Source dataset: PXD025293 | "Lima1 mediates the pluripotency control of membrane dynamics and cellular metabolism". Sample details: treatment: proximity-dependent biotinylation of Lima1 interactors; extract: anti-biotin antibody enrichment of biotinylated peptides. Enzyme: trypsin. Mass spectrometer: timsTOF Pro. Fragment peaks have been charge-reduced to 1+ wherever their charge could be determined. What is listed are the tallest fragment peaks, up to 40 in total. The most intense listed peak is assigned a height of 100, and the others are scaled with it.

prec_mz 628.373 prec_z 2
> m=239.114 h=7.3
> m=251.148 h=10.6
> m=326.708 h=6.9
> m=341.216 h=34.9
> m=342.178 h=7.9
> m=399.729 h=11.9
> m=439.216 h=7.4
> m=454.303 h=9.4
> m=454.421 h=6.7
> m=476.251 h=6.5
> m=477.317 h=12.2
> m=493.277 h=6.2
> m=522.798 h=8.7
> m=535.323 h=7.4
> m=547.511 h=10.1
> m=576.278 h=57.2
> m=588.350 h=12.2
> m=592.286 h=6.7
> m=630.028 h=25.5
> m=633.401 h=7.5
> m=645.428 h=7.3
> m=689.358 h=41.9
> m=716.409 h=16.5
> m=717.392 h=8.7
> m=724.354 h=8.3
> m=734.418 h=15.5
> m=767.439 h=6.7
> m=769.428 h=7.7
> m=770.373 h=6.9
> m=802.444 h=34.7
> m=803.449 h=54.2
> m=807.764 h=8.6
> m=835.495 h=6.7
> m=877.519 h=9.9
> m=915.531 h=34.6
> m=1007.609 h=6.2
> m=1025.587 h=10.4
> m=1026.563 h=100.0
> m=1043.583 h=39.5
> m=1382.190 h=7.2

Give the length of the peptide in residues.
Peptide length = 10 residues.

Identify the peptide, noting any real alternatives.
LVQLILHEYK 99%

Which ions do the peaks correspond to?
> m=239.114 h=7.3 ?
> m=251.148 h=10.6 internal LH
> m=326.708 h=6.9 ?
> m=341.216 h=34.9 b3
> m=342.178 h=7.9 ?
> m=399.729 h=11.9 ?
> m=439.216 h=7.4 y3
> m=454.303 h=9.4 b4
> m=454.421 h=6.7 ?
> m=476.251 h=6.5 ?
> m=477.317 h=12.2 internal LILH
> m=493.277 h=6.2 internal ILHE
> m=522.798 h=8.7 ?
> m=535.323 h=7.4 ?
> m=547.511 h=10.1 ?
> m=576.278 h=57.2 y4
> m=588.350 h=12.2 ?
> m=592.286 h=6.7 ?
> m=630.028 h=25.5 ?
> m=633.401 h=7.5 ?
> m=645.428 h=7.3 ?
> m=689.358 h=41.9 y5
> m=716.409 h=16.5 ?
> m=717.392 h=8.7 ?
> m=724.354 h=8.3 ?
> m=734.418 h=15.5 ?
> m=767.439 h=6.7 ?
> m=769.428 h=7.7 ?
> m=770.373 h=6.9 ?
> m=802.444 h=34.7 y6
> m=803.449 h=54.2 ?
> m=807.764 h=8.6 ?
> m=835.495 h=6.7 ?
> m=877.519 h=9.9 ?
> m=915.531 h=34.6 y7
> m=1007.609 h=6.2 ?
> m=1025.587 h=10.4 y8-H2O
> m=1026.563 h=100.0 y8-NH3
> m=1043.583 h=39.5 y8
> m=1382.190 h=7.2 ?

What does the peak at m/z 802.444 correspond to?
m/z 802.444 corresponds to y6, i.e. the last 6 residues (ILHEYK), charge 1+.

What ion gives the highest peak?
m/z 1026.563: y8-NH3, the last 8 residues (QLILHEYK), charge 1+ after loss of ammonia.

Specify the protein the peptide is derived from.
Developmentally-regulated GTP-binding protein 2 (Drg2, Q9QXB9), residues 202 to 211.